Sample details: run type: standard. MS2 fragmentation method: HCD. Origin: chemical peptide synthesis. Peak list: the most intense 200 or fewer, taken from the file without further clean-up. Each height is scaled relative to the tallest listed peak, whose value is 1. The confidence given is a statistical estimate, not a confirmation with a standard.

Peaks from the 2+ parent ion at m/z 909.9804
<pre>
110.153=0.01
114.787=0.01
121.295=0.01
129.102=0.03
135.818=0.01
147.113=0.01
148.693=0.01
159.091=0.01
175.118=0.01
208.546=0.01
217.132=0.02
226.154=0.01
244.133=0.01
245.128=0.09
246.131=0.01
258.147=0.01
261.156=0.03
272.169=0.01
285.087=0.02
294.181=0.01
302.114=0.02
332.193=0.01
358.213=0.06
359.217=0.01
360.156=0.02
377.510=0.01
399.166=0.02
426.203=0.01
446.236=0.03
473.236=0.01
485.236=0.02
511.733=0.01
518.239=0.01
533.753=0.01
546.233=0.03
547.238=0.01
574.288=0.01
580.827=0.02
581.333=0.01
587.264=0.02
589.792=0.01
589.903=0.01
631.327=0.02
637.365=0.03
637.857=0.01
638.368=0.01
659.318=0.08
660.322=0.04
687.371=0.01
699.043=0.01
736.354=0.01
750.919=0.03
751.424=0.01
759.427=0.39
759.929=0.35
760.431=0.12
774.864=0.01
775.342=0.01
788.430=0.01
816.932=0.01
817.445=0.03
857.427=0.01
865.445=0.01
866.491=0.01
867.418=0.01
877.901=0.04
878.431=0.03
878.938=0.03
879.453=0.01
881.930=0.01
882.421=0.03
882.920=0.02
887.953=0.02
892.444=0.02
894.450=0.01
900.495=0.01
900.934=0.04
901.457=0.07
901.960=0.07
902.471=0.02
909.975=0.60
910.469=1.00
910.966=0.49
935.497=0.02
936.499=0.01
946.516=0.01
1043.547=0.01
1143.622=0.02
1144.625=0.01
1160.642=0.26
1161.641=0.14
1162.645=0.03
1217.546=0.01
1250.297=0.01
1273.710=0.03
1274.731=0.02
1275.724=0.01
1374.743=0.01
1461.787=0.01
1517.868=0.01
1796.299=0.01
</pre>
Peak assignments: 147.113 = y1 +K, 261.156 = y2 +N, 332.193 = y3 +A, 446.236 = y4 +N, 574.288 = y5 +Q, 687.371 = y6 +I, 788.430 = y7 +T, 935.497 = y8 +F, 1160.642 = y10 +PK, 580.827 = y10^2+, 1273.710 = y11 +L, 637.365 = y11^2+, 1517.868 = y13 +PF, 759.427 = y13^2+, 816.932 = y14^2+ +D, 302.114 = b2 +WD, 399.166 = b3 +P, 546.233 = b4 +F, 659.318 = b5 +L, 129.102 = y1-18, 244.133 = y2-17, 1143.622 = y10-17, 750.919 = y13-17^2+, 518.239 = a4, 631.327 = a5, 901.457 = p-17^2+, 909.975 = p^2+, 217.132 = internal-PF-28, 226.154 = internal-PK, 245.128 = internal-PF, 358.213 = internal-PFL, 360.156 = internal-DPF, 473.236 = internal-DPFL, 159.091 = W immonium, 246.131 = internal-PF M+1, 359.217 = internal-PFL M+1, 547.238 = b4 M+1, 581.333 = y10^2+ M+1, 660.322 = b5 M+1, 751.424 = y13-17^2+ M+1, 759.929 = y13^2+ M+1, 760.431 = y13^2+ M+2, 901.960 = p-17^2+ M+1, 910.469 = p^2+ M+1, 910.966 = p^2+ M+2, 936.499 = y8 M+1, 1144.625 = y10-17 M+1, 1161.641 = y10 M+1, 1162.645 = y10 M+2
Peptide matches:
#1 WDPFLPKFTIQNANK: secure
Mods: none
Calculated mass: 1817.9465 Da
Cleavages seen: 13 of 14